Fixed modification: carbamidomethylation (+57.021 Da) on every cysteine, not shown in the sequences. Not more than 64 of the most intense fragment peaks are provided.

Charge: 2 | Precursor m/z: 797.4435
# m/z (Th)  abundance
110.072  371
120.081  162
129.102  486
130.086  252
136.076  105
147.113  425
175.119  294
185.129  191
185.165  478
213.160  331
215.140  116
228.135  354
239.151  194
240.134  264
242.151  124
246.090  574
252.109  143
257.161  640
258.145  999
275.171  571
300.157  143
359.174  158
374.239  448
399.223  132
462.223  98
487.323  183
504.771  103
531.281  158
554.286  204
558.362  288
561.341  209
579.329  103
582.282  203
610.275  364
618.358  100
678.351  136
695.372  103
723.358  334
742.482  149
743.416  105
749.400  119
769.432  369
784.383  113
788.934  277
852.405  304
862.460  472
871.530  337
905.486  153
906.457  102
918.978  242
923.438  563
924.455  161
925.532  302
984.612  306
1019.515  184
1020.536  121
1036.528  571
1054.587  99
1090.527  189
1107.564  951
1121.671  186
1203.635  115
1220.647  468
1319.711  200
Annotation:
mz,ion
147.11,y1 +K
275.17,y2 +Q
374.24,y3 +V
487.32,y4 +L
558.36,y5 +A
742.48,y7 +AI
871.53,y8 +E
984.61,y9 +L
1121.67,y10 +H
561.34,y10²⁺
618.36,y11²⁺ +N
246.09,b2 +MN
359.17,b3 +L
610.28,b5 +NH
723.36,b6 +L
852.41,b7 +E
923.44,b8 +A
462.22,b8²⁺
1036.53,b9 +I
1107.56,b10 +A
554.29,b10²⁺
1220.65,b11 +L
1319.71,b12 +V
129.10,y1-H2O
130.09,y1-NH3
257.16,y2-H2O
258.15,y2-NH3
1090.53,b10-NH3
582.28,a5
788.93,precursor-NH3²⁺
185.13,internal-AI
185.17,internal-LV-CO
213.16,internal-LV
228.14,internal-NL
252.11,internal-NH
110.07,H immonium
First choice: MNLNHLEAIALVQK
Probability correct: 99%
Calculated monoisotopic mass: 1592.8708 Da; Matched intensity: 73%; Backbone bonds with an ion: 12 of 13; From protein: Triosephosphate isomerase (tpiA, Q0RH07); Protein positions: 39-52; Order not fixed by the main ion series: M1-N2

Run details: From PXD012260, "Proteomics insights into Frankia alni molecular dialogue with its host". The biological material was derived from Frankia alni ACN14a. Sample conditions: strain: ACN14a. Cleaved with trypsin. The peptides were measured on Q Exactive.